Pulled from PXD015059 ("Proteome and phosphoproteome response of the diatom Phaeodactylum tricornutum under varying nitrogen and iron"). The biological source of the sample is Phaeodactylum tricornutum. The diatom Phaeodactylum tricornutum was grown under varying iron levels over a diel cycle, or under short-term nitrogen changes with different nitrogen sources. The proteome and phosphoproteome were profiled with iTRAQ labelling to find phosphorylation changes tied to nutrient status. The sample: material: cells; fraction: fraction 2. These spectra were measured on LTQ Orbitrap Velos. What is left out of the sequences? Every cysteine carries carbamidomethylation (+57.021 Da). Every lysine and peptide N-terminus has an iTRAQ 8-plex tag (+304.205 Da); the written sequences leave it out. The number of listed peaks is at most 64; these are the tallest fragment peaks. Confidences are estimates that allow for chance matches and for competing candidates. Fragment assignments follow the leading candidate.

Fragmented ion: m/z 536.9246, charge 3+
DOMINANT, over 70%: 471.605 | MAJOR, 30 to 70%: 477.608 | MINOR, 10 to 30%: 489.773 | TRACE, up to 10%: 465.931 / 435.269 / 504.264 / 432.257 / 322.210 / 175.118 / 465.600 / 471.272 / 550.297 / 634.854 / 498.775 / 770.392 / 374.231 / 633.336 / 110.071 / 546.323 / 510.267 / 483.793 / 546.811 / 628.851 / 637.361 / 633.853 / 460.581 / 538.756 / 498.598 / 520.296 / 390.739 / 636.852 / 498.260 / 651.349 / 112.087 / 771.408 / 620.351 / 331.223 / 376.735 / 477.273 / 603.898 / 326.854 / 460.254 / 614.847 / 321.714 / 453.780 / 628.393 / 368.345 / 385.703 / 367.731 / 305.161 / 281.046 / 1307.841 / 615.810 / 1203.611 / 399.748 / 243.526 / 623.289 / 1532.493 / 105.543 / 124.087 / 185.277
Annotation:
110.071 immonium H
112.087 immonium R-NH3
175.118 y(1)
305.161 y(2)-NH3
322.210 b(3)-H3PO4++
385.703 y(6)-H3PO4++
390.739 b(4)-H3PO4++
435.269 y(3)
504.264 prec-H3PO4+++
520.296 y(8)-H3PO4++
538.756 b(6)-H3PO4++
550.297 y(4)
633.336 y(5)-H3PO4
770.392 y(6)-H3PO4
771.408 y(6)-H3PO4 M+1
Ranking: {"S(+79.97)LRHT(+79.97)DLFR": "99%"}
Mods: phosphorylation on S1 and phosphorylation on T5
Calculated mass: 1607.7529 Da
Explained intensity: 20%
Cleavages seen: 3 of 8